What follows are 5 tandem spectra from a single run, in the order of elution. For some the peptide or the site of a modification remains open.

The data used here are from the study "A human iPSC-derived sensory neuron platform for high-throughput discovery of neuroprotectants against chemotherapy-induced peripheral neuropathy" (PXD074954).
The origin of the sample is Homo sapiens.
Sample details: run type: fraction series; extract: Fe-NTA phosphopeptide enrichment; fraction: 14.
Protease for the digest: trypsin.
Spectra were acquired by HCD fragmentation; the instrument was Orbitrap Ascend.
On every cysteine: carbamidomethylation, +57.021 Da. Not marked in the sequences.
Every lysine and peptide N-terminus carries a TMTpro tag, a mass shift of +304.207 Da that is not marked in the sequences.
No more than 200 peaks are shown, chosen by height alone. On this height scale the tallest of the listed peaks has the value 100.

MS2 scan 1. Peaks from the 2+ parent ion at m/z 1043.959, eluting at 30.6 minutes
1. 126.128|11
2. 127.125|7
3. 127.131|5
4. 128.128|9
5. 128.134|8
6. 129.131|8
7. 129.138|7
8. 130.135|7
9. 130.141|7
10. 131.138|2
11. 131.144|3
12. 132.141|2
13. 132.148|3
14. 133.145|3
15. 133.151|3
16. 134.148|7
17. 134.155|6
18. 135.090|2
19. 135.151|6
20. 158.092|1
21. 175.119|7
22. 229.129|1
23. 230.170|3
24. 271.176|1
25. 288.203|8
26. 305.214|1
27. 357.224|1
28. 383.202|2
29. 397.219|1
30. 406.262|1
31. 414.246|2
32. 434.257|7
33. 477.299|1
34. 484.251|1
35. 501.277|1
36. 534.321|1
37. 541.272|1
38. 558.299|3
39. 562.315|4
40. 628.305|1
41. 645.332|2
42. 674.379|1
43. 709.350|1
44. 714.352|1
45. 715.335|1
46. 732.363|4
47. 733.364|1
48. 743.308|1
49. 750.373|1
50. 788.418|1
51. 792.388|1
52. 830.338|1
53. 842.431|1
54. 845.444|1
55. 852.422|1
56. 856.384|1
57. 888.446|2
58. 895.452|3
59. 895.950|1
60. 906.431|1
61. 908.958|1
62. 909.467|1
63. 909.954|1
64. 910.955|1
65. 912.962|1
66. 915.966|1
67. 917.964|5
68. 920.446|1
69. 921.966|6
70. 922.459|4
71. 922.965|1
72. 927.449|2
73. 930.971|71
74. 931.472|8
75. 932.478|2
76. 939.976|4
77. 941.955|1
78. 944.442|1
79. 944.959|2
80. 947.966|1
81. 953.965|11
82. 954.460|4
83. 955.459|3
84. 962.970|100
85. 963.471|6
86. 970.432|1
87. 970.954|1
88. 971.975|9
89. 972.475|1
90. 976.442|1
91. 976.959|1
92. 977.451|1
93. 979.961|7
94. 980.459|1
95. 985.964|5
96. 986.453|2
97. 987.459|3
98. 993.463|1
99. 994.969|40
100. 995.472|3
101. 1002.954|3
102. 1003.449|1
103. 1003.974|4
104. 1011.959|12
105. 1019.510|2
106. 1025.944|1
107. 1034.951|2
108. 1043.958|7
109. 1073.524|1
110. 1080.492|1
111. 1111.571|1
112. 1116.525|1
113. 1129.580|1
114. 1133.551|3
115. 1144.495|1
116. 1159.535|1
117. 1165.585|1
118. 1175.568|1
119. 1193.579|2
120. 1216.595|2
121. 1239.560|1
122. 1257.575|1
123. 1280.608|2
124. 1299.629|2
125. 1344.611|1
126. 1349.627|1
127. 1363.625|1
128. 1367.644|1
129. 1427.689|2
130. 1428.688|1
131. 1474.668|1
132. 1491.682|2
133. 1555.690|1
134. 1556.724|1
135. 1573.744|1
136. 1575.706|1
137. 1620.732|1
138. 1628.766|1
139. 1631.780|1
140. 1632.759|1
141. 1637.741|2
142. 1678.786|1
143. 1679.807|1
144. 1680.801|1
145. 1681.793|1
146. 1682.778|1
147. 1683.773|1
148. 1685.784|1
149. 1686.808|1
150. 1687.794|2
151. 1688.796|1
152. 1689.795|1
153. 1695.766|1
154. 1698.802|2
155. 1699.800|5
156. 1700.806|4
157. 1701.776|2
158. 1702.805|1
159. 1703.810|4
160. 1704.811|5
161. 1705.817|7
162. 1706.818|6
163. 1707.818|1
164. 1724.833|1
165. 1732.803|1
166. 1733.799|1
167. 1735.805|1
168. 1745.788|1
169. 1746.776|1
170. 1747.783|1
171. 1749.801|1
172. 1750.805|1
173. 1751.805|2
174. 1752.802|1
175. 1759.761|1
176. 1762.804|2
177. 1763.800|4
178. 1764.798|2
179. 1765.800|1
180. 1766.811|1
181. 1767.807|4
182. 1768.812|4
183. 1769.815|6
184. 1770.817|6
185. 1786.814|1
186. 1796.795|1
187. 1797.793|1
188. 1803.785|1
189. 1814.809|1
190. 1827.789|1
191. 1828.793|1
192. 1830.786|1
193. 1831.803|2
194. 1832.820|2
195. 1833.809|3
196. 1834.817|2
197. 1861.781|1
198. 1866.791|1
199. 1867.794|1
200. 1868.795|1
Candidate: EQM(ox)M(ox)NSSISSGSGS(ph)LR
Probability correct: 80%
Other contenders: EQM(ox)M(ox)NSSISSGS(ph)GSLR (15%)
Identified fragments (top candidate): 126.128: tag reporter, 127.125: tag reporter, 127.131: tag reporter, 128.128: tag reporter, 128.134: tag reporter, 129.131: tag reporter, 129.138: tag reporter, 130.135: tag reporter, 130.141: tag reporter, 131.138: tag reporter, 131.144: tag reporter, 132.141: tag reporter, 132.148: tag reporter, 133.145: tag reporter, 133.151: tag reporter, 134.148: tag reporter, 134.155: tag reporter, 135.151: tag reporter, 158.092: y1-NH3, 175.119: y1, 271.176: y2-NH3, 288.203: y2, 305.214: cleaved tag, 357.224: y3-H3PO4, 406.262: a1, 414.246: y4-H3PO4, 434.257: b1, 501.277: y5-H3PO4, 534.321: a2, 558.299: y6-H3PO4, 562.315: b2, 645.332: y7-H3PO4, 709.350: b3, 732.363: y8-H3PO4, 733.364: y8-H3PO4 isotope, 743.308: y7, 792.388: b4-CH4SO, 830.338: y8, 845.444: y9-H3PO4, 856.384: b4, 906.431: b5-CH4SO, 970.432: b5, 993.463: b6-CH4SO, 994.969: p-H3PO4^2+, 995.472: p-H3PO4^2+ isotope, 1011.959: p-CH4SO^2+, 1019.510: y11-H3PO4, 1034.951: p-H2O^2+, 1043.958: p^2+, 1080.492: b7-CH4SO, 1133.551: y12-H3PO4, 1144.495: b7, 1193.579: b8-CH4SO, 1239.560: b8-H2O, 1257.575: b8, 1280.608: b9-CH4SO, 1344.611: b9, 1367.644: b10-CH4SO, 1555.690: y15-H3PO4, 1575.706: b12, 1814.809: b15-H3PO4

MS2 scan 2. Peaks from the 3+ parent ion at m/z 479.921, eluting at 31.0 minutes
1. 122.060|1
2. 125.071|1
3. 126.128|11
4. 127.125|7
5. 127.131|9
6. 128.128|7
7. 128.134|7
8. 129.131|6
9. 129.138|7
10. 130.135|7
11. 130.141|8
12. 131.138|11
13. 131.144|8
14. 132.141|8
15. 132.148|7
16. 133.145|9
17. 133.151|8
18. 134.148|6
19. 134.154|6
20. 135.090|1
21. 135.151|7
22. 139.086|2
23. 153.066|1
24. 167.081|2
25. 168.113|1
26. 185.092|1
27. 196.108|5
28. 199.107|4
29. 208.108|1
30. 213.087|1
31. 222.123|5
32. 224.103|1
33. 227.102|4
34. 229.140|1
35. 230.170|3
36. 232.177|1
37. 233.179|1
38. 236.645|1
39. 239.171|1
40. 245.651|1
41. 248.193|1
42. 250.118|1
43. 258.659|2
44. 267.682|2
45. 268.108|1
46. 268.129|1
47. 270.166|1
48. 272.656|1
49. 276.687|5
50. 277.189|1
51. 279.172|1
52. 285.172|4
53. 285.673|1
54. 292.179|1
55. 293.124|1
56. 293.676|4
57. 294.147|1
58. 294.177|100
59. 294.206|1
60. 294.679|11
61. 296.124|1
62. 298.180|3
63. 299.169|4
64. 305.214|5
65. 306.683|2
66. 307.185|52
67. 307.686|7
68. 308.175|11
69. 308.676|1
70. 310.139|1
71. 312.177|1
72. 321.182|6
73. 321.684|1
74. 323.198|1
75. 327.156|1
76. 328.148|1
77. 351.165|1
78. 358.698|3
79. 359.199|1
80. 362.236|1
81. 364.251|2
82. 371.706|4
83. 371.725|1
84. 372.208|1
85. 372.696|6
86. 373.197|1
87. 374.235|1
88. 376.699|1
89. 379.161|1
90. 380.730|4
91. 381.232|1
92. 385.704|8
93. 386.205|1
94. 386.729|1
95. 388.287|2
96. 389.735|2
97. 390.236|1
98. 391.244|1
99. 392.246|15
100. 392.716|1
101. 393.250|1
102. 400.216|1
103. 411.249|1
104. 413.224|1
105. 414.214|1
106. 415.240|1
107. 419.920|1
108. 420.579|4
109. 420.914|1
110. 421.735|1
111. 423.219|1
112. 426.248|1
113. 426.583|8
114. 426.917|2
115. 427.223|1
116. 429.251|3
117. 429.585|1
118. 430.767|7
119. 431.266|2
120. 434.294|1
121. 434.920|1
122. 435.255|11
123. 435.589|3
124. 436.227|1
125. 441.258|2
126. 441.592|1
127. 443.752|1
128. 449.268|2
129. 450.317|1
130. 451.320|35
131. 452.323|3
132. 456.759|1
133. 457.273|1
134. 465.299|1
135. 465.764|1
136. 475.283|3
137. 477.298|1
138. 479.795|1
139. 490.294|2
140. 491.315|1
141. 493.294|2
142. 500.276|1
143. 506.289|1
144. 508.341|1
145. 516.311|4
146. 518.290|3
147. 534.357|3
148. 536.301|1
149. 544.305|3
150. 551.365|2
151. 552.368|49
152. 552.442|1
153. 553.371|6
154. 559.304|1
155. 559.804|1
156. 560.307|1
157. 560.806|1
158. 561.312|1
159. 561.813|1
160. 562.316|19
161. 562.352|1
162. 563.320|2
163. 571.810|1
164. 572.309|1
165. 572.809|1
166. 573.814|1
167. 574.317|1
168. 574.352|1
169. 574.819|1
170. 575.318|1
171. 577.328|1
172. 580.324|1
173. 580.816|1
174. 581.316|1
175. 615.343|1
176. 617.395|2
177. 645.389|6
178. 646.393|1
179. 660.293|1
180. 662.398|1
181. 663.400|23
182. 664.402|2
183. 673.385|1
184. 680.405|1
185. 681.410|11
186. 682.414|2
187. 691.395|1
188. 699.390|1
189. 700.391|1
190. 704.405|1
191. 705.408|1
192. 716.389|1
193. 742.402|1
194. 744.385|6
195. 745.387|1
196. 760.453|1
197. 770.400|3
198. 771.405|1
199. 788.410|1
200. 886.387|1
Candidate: STS(ph)PETK
Probability correct: 98%
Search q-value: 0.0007
Identified fragments: 126.128: tag reporter, 127.125: tag reporter, 127.131: tag reporter, 128.128: tag reporter, 128.134: tag reporter, 129.131: tag reporter, 129.138: tag reporter, 130.135: tag reporter, 130.141: tag reporter, 131.138: tag reporter, 131.144: tag reporter, 132.141: tag reporter, 132.148: tag reporter, 133.145: tag reporter, 133.151: tag reporter, 134.148: tag reporter, 134.154: tag reporter, 135.151: tag reporter, 267.682: y2-H2O^2+, 276.687: y2^2+, 277.189: y2^2+ isotope, 305.214: cleaved tag, 310.139: PET-H2O internal, 328.148: PET internal, 364.251: a1, 380.730: y4-H2O^2+, 381.232: y4-H2O^2+ isotope, 389.735: y4^2+, 390.236: y4^2+ isotope, 392.246: b1, 393.250: b1 isotope, 434.294: y1-NH3, 451.320: y1, 452.323: y1 isotope, 465.299: a2, 475.283: b2-H2O, 493.294: b2, 534.357: y2-H2O, 552.368: y2, 553.371: y2 isotope, 562.316: b3-H3PO4, 563.320: b3-H3PO4 isotope, 660.293: b3, 663.400: y3-H2O, 664.402: y3-H2O isotope, 681.410: y3, 682.414: y3 isotope, 760.453: y4-H2O, 788.410: b5-H3PO4, 886.387: b5

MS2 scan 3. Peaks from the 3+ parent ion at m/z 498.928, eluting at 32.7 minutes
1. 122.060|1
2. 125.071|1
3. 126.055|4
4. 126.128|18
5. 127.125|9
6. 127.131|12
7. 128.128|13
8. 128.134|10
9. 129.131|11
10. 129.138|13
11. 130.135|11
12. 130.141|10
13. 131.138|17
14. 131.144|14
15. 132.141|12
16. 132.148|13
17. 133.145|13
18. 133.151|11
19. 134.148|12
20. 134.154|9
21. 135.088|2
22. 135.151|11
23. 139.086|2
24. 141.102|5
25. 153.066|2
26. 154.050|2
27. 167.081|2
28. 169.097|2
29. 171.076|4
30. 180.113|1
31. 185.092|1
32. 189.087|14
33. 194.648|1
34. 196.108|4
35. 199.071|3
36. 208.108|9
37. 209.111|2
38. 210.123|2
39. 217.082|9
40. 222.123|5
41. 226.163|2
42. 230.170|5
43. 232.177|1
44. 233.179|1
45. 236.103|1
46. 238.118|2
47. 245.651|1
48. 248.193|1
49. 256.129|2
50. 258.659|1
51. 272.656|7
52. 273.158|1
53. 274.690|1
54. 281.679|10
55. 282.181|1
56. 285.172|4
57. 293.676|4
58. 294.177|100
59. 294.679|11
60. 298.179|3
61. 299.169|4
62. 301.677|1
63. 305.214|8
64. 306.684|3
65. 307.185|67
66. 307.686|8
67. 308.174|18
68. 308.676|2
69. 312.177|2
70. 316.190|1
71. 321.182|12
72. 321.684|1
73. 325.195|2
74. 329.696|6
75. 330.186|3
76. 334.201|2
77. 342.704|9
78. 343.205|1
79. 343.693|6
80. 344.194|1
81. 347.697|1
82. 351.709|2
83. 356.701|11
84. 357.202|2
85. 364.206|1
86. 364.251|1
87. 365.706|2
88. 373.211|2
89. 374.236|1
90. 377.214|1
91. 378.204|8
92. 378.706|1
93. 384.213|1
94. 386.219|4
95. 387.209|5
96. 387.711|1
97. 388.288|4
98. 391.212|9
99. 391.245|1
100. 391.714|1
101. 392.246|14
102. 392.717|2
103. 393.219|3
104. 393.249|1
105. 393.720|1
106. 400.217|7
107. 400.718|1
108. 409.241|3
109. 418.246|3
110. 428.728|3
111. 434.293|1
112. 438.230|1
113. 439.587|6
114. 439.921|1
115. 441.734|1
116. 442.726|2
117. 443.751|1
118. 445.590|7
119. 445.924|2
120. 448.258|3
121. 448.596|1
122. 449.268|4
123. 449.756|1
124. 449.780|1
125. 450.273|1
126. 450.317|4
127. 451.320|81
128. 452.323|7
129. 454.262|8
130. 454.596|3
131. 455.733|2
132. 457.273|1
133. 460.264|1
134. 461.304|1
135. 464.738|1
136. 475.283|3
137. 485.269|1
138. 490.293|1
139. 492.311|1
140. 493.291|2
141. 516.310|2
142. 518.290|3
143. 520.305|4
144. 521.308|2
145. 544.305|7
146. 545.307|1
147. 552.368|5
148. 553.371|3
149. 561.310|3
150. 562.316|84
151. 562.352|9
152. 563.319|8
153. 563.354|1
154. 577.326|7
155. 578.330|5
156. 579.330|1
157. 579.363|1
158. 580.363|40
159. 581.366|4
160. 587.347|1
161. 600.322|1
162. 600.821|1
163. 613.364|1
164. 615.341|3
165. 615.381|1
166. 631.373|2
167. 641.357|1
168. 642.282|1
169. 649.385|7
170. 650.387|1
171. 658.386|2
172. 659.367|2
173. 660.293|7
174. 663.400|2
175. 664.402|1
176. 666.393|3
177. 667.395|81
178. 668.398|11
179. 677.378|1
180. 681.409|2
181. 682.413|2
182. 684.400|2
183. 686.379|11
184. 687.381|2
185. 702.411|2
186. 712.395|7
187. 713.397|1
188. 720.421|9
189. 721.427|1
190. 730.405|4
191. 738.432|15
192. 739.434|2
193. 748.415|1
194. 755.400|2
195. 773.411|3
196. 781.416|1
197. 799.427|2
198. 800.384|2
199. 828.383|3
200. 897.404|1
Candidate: STS(ph)PASEK
Probability correct: 95%
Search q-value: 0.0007
Identified fragments: 126.128: tag reporter, 127.125: tag reporter, 127.131: tag reporter, 128.128: tag reporter, 128.134: tag reporter, 129.131: tag reporter, 129.138: tag reporter, 130.135: tag reporter, 130.141: tag reporter, 131.138: tag reporter, 131.144: tag reporter, 132.141: tag reporter, 132.148: tag reporter, 133.145: tag reporter, 133.151: tag reporter, 134.148: tag reporter, 134.154: tag reporter, 135.151: tag reporter, 141.102: PA-CO internal, 169.097: PA internal, 189.087: SE-CO internal, 199.071: SE-H2O internal, 217.082: SE internal, 226.163: y1^2+, 238.118: PAS-H2O internal, 256.129: PAS internal, 281.679: y2-H2O^2+, 282.181: y2-H2O^2+ isotope, 305.214: cleaved tag, 325.195: y3-H2O^2+, 334.201: y3^2+, 364.251: a1, 392.246: b1, 393.249: b1 isotope, 409.241: y5-H2O^2+, 418.246: y5^2+, 434.293: y1-NH3, 451.320: y1, 452.323: y1 isotope, 475.283: b2-H2O, 493.291: b2, 562.316: b3-H3PO4, 562.352: y2-H2O, 563.319: b3-H3PO4 isotope, 563.354: y2-H2O isotope, 580.363: y2, 581.366: y2 isotope, 642.282: b3-H2O, 649.385: y3-H2O, 650.387: y3-H2O isotope, 659.367: b4-H3PO4, 660.293: b3, 667.395: y3, 668.398: y3 isotope, 720.421: y4-H2O, 721.427: y4-H2O isotope, 730.405: b5-H3PO4, 738.432: y4, 739.434: y4 isotope, 800.384: a5, 828.383: b5, 897.404: b6-H2O

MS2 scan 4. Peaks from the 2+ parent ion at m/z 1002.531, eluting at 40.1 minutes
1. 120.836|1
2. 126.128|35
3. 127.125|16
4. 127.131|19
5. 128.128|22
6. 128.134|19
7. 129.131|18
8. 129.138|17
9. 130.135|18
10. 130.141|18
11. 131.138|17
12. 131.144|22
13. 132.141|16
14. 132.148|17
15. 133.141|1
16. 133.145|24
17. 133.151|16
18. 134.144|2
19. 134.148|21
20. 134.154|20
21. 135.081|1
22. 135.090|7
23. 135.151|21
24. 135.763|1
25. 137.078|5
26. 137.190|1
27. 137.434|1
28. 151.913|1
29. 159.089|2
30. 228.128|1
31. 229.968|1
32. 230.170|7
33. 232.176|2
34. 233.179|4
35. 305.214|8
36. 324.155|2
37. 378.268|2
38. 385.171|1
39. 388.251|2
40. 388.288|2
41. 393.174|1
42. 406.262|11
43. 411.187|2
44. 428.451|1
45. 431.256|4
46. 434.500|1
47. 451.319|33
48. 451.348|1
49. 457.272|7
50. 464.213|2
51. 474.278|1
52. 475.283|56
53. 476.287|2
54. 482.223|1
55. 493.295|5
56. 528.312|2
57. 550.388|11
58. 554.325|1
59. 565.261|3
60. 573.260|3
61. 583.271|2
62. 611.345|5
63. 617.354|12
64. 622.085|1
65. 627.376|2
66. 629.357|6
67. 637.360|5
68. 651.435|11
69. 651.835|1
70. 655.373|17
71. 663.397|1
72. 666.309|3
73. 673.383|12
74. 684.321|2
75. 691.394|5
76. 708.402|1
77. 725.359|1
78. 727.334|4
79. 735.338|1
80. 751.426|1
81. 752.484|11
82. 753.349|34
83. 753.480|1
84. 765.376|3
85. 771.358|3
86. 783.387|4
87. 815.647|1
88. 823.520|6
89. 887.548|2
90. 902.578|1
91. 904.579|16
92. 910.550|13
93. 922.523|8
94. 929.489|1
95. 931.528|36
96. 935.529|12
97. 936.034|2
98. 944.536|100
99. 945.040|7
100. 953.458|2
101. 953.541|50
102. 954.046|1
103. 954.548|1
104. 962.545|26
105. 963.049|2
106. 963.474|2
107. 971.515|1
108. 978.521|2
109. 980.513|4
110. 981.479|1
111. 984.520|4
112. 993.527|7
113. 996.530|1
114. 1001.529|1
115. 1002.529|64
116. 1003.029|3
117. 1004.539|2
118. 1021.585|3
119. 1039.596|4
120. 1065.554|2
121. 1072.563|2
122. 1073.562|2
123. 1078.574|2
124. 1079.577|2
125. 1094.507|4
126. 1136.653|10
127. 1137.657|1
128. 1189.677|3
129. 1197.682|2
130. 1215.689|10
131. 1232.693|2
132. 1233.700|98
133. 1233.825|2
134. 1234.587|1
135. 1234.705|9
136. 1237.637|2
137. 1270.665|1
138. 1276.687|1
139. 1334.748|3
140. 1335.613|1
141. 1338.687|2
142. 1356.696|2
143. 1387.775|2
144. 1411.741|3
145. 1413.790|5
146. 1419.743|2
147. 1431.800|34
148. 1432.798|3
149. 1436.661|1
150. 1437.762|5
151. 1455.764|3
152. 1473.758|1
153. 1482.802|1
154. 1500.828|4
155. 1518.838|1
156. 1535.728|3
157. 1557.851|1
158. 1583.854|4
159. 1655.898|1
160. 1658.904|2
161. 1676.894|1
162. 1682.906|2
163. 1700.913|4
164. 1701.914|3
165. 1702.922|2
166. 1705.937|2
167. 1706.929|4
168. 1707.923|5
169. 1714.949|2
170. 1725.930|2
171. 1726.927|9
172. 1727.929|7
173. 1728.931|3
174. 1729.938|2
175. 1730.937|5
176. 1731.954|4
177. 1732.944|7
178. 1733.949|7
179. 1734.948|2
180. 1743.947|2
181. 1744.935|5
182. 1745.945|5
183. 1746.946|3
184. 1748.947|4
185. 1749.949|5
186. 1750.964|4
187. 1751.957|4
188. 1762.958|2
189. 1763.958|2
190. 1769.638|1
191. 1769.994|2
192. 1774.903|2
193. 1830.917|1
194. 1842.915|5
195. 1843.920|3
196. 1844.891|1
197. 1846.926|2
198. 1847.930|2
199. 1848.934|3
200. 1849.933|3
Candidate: TS(ph)PTPPESATTVK
Probability correct: 99%
Identified fragments: 126.128: tag reporter, 127.125: tag reporter, 127.131: tag reporter, 128.128: tag reporter, 128.134: tag reporter, 129.131: tag reporter, 129.138: tag reporter, 130.135: tag reporter, 130.141: tag reporter, 131.138: tag reporter, 131.144: tag reporter, 132.141: tag reporter, 132.148: tag reporter, 133.141: tag reporter, 133.145: tag reporter, 133.151: tag reporter, 134.144: tag reporter, 134.148: tag reporter, 134.154: tag reporter, 135.151: tag reporter, 305.214: cleaved tag, 324.155: PPE internal, 378.268: a1, 385.171: PESA internal, 406.262: b1, 411.187: PPES internal, 451.319: y1, 475.283: b2-H3PO4, 476.287: b2-H3PO4 isotope, 482.223: PPESA internal, 550.388: y2, 573.260: b2, 583.271: PPESAT internal, 617.354: y9^2+, 651.435: y3, 673.383: b4-H3PO4, 752.484: y4, 753.349: b4-H2O, 771.358: b4, 823.520: y5, 910.550: y6, 953.541: p-H3PO4^2+, 954.046: p-H3PO4^2+ isotope, 954.548: p-H3PO4^2+ 2nd isotope, 993.527: p-H2O^2+, 996.530: b7-H3PO4, 1002.529: p^2+, 1003.029: p^2+ isotope, 1021.585: y7-H2O, 1039.596: y7, 1094.507: b7, 1136.653: y8, 1137.657: y8 isotope, 1215.689: y9-H2O, 1233.700: y9, 1234.705: y9 isotope, 1334.748: y10, 1335.613: b10-H2O, 1356.696: b11-H3PO4, 1413.790: y11-H2O, 1431.800: y11, 1432.798: y11 isotope, 1436.661: b11-H2O, 1455.764: b12-H3PO4, 1500.828: y12-H3PO4, 1535.728: b12-H2O

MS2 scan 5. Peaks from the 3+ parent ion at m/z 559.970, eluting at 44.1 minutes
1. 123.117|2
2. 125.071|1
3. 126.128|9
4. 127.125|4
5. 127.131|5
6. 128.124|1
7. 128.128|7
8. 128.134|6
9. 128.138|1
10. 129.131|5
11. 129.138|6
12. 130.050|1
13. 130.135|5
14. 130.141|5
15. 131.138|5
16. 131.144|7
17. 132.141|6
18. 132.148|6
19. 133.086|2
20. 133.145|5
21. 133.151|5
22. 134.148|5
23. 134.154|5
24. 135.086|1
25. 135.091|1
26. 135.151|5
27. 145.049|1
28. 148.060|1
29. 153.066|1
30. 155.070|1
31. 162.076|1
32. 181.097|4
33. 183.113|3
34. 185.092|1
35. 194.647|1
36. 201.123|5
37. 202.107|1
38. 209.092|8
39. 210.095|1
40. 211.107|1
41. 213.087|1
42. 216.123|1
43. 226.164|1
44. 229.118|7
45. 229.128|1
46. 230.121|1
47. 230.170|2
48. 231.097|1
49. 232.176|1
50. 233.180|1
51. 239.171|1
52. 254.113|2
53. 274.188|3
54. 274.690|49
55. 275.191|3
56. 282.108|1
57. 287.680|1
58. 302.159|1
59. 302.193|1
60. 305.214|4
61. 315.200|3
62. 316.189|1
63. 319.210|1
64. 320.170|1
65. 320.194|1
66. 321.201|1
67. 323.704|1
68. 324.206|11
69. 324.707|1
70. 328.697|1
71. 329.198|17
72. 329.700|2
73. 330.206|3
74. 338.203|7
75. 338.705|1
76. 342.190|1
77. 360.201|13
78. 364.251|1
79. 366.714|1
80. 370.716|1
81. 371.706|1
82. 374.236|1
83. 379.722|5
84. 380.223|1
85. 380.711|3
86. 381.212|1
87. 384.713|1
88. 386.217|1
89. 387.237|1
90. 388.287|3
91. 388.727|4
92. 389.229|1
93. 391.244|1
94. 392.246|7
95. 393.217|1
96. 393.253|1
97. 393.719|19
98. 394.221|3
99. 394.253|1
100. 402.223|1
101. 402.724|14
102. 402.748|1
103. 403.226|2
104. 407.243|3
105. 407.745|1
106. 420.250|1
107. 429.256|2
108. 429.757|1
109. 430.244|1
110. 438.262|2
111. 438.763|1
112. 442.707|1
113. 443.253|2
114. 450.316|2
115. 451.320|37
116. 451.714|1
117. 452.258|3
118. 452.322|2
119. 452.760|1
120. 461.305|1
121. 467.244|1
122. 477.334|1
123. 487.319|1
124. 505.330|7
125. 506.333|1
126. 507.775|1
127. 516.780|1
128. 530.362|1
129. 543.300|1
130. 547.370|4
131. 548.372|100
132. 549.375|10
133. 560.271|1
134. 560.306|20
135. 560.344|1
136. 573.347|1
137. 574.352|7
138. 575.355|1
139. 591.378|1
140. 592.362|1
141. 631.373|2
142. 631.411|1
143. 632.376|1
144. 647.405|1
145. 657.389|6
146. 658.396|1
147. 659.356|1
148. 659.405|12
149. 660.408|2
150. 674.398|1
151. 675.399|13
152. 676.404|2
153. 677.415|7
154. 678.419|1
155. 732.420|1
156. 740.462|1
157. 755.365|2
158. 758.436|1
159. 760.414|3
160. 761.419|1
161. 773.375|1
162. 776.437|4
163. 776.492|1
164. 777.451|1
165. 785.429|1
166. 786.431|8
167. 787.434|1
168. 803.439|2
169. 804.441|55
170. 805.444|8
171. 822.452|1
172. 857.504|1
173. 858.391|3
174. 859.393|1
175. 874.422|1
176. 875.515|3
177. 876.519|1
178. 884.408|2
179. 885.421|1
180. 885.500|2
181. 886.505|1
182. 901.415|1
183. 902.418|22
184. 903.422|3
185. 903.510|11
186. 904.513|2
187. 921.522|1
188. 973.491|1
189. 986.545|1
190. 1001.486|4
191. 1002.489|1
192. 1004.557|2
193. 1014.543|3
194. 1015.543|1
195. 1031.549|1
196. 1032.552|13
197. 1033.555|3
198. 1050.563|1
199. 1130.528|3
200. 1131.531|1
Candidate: SLST(ph)EVEPK
Probability correct: 60%
Other contenders: SLS(ph)TEVEPK (40%)
Identified fragments (top candidate): 126.128: tag reporter, 127.125: tag reporter, 127.131: tag reporter, 128.124: tag reporter, 128.128: tag reporter, 128.134: tag reporter, 128.138: tag reporter, 129.131: tag reporter, 129.138: tag reporter, 130.135: tag reporter, 130.141: tag reporter, 131.138: tag reporter, 131.144: tag reporter, 132.141: tag reporter, 132.148: tag reporter, 133.145: tag reporter, 133.151: tag reporter, 134.148: tag reporter, 134.154: tag reporter, 135.151: tag reporter, 183.113: LS-H2O internal, 201.123: LS internal, 211.107: EV-H2O internal, 226.164: y1^2+, 229.118: EV internal, 230.121: EV internal isotope, 274.690: y2^2+, 275.191: y2^2+ isotope, 305.214: cleaved tag, 330.206: y3-H2O^2+, 364.251: a1, 392.246: b1, 393.253: b1 isotope, 451.320: y1, 452.322: y1 isotope, 477.334: a2, 487.319: b2-H2O, 505.330: b2, 506.333: b2 isotope, 530.362: y2-H2O, 548.372: y2, 549.375: y2 isotope, 574.352: b3-H2O, 575.355: b3-H2O isotope, 592.362: b3, 659.405: y3-H2O, 660.408: y3-H2O isotope, 675.399: b4-H3PO4, 676.404: b4-H3PO4 isotope, 677.415: y3, 678.419: y3 isotope, 755.365: b4-H2O, 773.375: b4, 804.441: b5-H3PO4, 805.444: b5-H3PO4 isotope, 874.422: a5, 884.408: b5-H2O, 902.418: b5, 903.422: b5 isotope, 903.510: b6-H3PO4, 904.513: b6-H3PO4 isotope, 973.491: a6, 1001.486: b6, 1002.489: b6 isotope, 1032.552: b7-H3PO4, 1033.555: b7-H3PO4 isotope, 1130.528: b7, 1131.531: b7 isotope